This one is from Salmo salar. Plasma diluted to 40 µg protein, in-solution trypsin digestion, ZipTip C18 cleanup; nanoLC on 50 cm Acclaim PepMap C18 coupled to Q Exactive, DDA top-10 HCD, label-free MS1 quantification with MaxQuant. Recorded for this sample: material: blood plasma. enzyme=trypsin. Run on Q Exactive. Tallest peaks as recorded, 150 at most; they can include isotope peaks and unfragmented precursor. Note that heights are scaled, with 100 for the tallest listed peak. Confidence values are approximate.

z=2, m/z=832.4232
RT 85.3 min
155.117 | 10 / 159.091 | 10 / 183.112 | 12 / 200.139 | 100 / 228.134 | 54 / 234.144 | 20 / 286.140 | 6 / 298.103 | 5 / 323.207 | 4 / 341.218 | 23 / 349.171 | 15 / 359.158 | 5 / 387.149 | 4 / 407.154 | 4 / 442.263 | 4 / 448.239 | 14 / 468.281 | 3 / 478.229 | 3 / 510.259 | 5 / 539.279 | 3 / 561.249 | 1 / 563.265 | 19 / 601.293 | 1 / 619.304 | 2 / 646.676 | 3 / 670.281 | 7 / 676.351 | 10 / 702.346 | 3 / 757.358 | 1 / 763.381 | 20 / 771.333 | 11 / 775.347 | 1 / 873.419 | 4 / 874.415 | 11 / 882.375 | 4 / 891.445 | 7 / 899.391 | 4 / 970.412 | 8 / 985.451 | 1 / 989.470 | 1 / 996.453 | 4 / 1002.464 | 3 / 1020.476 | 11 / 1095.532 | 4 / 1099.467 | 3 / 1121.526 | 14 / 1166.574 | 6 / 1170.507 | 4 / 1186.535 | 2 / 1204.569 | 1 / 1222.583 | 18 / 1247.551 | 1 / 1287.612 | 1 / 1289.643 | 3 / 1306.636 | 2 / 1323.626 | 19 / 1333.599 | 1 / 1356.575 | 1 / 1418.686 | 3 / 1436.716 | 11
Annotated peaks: 234.144: y2 +SK; 349.171: y3 +D; 448.239: y4 +V; 563.265: y5 +D; 676.351: y6 +L; 763.381: y7 +S; 891.445: y8 +Q; 1020.476: y9 +E; 1121.526: y10 +T; 1222.583: y11 +T; 1323.626: y12 +T; 1436.716: y13 +L; 228.134: b2 +NI; 341.218: b3 +L; 442.263: b4 +T; 874.415: y8-NH3; 1002.464: y9-H2O; 1204.569: y11-H2O; 323.207: b3-H2O; 200.139: a2; 359.158: internal TEQ
Suggested sequence: NILTTTEQSLDVDSK
Match probability: 0.99
PTMs: none; Elemental formula: C69H118N18O29; Precursor error: +0.4 ppm; Explained intensity: 71%; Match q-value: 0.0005; Neutral mass: 1662.832 Da; Order not shown by the fragments: N1-I2, S14-K15